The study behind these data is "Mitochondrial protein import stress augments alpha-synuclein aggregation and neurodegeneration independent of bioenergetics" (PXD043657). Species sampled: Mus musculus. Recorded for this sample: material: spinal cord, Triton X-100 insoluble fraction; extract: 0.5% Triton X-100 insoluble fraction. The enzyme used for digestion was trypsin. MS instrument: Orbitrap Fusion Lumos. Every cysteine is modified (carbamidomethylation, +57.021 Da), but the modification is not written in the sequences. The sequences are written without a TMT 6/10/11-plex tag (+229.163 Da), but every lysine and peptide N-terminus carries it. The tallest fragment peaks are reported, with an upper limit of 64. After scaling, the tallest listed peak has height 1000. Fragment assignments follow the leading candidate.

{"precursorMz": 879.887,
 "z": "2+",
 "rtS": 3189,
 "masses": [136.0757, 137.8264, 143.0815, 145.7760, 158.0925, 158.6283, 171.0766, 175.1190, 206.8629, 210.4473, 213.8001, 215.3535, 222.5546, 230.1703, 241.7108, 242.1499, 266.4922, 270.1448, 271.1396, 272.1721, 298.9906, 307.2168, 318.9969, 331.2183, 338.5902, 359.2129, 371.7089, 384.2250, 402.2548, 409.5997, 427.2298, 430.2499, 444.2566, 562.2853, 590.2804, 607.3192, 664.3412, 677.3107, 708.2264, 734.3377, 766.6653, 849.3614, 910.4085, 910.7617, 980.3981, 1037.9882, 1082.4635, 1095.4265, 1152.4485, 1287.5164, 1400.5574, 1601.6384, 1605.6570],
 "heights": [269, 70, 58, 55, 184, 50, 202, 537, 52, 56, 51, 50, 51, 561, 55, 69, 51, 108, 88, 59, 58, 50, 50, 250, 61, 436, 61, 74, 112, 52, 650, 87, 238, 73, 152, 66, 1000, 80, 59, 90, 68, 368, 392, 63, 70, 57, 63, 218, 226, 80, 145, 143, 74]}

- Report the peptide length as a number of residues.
  Residue count: 14.

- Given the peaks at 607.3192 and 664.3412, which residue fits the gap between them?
  The spacing of 57.0220 matches glycine (G), whose residue mass is 57.0215.

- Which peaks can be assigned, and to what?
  {"175.1190": "y1", "444.2566": "y4", "607.3192": "y5", "664.3412": "y6", "910.4085": "y8", "1082.4635": "y10", "1400.5574": "y13", "359.2129": "b1", "430.2499": "b2", "590.2804": "b3", "677.3107": "b4", "734.3377": "b5", "849.3614": "b6", "980.3981": "b7", "1095.4265": "b8", "1152.4485": "b9", "158.0925": "y1-NH3", "427.2298": "y4-NH3", "331.2183": "a1", "402.2548": "a2", "562.2853": "a3", "143.0815": "int(P[+15.9949]G-CO)", "171.0766": "int(P[+15.9949]G)", "270.1448": "int(P[+15.9949]GV)", "136.0757": "Y immonium", "230.1703": "whole tag"}

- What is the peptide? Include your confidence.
  - EACSGDMDGYP[+15.9949]GVR (firm)

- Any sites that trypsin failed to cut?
  Missed cleavages: none.